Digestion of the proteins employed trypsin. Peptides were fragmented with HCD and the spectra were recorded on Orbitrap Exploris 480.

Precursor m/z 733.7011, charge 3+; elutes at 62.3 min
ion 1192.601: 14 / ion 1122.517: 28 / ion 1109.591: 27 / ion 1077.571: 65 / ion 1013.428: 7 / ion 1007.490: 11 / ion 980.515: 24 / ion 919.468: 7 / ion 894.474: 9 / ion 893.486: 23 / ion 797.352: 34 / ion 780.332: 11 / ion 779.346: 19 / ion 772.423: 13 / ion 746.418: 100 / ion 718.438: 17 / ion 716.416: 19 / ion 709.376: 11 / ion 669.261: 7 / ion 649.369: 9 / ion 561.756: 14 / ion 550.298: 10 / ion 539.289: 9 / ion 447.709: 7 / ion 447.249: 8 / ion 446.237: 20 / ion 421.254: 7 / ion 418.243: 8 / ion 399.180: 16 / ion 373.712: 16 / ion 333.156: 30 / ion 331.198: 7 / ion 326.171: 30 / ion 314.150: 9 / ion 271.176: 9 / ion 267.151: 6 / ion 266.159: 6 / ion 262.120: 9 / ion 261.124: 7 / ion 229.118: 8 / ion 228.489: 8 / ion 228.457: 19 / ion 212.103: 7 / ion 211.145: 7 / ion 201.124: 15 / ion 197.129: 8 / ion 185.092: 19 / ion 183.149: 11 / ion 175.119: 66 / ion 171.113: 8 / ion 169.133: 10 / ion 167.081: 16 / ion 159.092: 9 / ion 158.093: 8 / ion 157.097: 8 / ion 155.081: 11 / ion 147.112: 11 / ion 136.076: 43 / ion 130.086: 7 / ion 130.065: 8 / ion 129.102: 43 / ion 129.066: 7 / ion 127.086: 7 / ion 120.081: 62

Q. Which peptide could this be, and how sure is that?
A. KHNTNSDPLDPSFPVEFVR - 99%

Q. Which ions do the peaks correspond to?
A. 120.08 immonium F, 157.10 int(PS-CO), 158.09 y1-NH3, 167.08 int(PS-H2O), 169.13 int(PV-CO), 175.12 y1, 183.15 int(PL-CO), 185.09 int(PS), 197.13 int(PV), 201.12 int(LD-CO), 211.15 int(PL), 229.12 int(LD), 266.16 b2, 326.17 int(DPL), 333.16 b6-NH3++, 373.71 y6++, 399.18 b7++, 421.25 y3, 447.25 y7++, 447.71 b8++, 539.29 y9++, 550.30 y4, 561.76 b10++, 649.37 y5, 746.42 y6, 779.35 b7-H2O, 780.33 b7-NH3, 797.35 b7, 893.49 y7, 980.52 y8, 1007.49 b9, 1077.57 y9, 1122.52 b10, 1192.60 y10

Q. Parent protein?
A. Protein O-mannosyl-transferase 2 (POMT2, Q9UKY4), residues 389 to 407.